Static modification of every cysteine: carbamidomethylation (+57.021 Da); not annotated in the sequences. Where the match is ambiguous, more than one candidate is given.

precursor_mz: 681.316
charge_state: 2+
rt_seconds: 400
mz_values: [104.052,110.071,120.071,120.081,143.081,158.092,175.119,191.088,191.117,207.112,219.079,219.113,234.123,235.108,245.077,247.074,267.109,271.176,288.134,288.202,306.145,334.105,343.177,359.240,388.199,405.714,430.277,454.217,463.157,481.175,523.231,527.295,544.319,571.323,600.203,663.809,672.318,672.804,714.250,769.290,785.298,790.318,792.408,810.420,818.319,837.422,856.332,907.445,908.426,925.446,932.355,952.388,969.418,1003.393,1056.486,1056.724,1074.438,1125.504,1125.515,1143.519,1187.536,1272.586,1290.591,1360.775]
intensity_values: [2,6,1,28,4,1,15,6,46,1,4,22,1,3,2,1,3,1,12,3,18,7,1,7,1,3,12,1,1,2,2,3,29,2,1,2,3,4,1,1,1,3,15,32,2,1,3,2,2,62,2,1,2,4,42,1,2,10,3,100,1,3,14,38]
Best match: AFSMDEHNAALR (confidence 0.99)
PTMs: none; Chemical formula: C57H88N18O19S; Monoisotopic mass: 1360.6194 Da; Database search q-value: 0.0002; Precursor neutral mass: 1360.617 Da
Peak annotations:
  104.052 Imm-M
  110.071 Imm-H
  120.081 Imm-F
  143.081 internal-AA
  158.092 y1-NH3
  175.119 y1
  191.117 a2
  207.112 internal-FS-CO
  219.079 internal-SM
  219.113 b2
  235.108 internal-FS
  245.077 internal-DE
  247.074 internal-MD
  267.109 internal-EH
  271.176 y2-NH3
  288.134 b3-H2O
  288.202 y2
  306.145 b3
  334.105 internal-SMD
  359.240 y3
  405.714 y7++
  430.277 y4
  481.175 internal-FSMD
  527.295 y5-NH3
  544.319 y5
  672.318 prec-H2O++
  672.804 prec-NH3++
  790.318 a7
  792.408 y7-H2O
  810.420 y7
  818.319 b7
  907.445 y8-H2O
  908.426 y8-NH3
  925.446 y8
  932.355 b8
  1003.393 b9
  1056.486 y9
  1074.438 b10
  1125.515 y10-H2O
  1143.519 y10
  1272.586 y11-H2O
  1290.591 y11

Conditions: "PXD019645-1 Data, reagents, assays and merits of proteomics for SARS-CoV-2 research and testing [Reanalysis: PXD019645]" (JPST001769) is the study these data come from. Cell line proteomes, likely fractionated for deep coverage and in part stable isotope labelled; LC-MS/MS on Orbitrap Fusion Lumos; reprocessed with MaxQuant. For digestion, trypsin was used. Data acquired on Orbitrap Fusion Lumos.